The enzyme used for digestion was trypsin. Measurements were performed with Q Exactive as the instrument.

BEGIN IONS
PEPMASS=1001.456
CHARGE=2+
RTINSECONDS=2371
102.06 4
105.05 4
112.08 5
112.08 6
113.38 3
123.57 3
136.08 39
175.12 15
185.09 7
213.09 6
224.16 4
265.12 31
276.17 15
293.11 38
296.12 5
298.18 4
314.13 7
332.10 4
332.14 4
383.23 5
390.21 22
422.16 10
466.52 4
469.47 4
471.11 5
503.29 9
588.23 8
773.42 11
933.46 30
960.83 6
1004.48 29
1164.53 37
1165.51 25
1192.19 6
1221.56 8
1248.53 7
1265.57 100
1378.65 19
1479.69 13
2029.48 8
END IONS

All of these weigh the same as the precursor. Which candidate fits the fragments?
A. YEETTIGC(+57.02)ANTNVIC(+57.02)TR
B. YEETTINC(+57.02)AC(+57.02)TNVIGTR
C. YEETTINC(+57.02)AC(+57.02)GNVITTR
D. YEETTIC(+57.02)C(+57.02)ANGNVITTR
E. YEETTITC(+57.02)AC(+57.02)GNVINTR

YEETTITC(+57.02)AC(+57.02)GNVINTR (E).

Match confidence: 99%
Peaks accounted for: 1265.57 is y11; 136.08 is immonium Y; 293.11 is b2; 1164.53 is y10; 265.12 is a2; 933.46 is y8; 1004.48 is y9; 390.21 is y3; 1378.65 is y12; 276.17 is y2; 175.12 is y1; 1479.69 is y13; 773.42 is y7; 422.16 is b3; 503.29 is y4; 314.13 is ETT-H2O internal; 1248.53 is y11-NH3; 332.14 is ETT internal; 332.10 is C(+57.02)GN internal; 102.06 is immonium E